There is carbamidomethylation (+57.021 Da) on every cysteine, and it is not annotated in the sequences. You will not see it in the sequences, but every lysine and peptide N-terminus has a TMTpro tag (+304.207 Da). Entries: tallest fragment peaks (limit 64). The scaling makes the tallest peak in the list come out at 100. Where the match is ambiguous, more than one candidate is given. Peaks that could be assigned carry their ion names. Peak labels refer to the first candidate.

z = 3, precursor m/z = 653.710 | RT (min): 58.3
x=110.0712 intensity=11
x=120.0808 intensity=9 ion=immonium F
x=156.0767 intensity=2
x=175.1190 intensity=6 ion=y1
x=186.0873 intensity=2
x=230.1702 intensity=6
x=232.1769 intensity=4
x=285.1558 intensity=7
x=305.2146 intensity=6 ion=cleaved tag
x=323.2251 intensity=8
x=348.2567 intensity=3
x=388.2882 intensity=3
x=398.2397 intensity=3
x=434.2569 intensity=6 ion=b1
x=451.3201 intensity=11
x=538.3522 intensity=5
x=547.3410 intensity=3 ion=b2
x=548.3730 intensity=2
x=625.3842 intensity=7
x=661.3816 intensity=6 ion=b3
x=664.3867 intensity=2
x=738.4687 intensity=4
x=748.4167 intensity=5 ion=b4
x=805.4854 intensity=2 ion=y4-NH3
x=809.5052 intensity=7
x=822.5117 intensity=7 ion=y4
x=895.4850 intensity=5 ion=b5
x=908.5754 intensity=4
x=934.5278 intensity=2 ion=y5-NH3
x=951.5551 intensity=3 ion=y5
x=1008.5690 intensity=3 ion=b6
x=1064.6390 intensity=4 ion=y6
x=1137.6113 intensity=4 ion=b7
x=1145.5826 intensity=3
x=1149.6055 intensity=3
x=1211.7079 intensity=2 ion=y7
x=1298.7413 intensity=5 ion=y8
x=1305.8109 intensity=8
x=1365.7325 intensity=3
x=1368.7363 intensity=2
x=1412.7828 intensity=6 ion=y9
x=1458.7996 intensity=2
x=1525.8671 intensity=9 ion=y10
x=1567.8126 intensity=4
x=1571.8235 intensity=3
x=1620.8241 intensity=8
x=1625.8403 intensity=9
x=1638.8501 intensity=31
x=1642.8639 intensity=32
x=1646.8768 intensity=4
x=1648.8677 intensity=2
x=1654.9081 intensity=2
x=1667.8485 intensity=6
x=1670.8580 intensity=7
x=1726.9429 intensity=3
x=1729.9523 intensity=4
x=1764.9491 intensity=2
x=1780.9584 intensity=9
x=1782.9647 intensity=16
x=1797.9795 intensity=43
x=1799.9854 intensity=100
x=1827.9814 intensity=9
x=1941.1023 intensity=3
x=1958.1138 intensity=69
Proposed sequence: ELNSFLESQKR, high, 99%
PTMs: only the fixed ones; Explained intensity: 16%; Cleavages seen: 8 of 10; Source protein: Serine/threonine-protein kinase TAO1 (Taok1, O88664); Residues: 547-557; Order not shown by the fragments: S8-K10

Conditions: Sample origin: Rattus norvegicus. Sample details: material: hippocampus; time: aged (70 weeks old at start); tmt mix: ethanol gavage and water gavage rats; fraction: 8. The digest was prepared with trypsin. These spectra were measured on Q Exactive HF.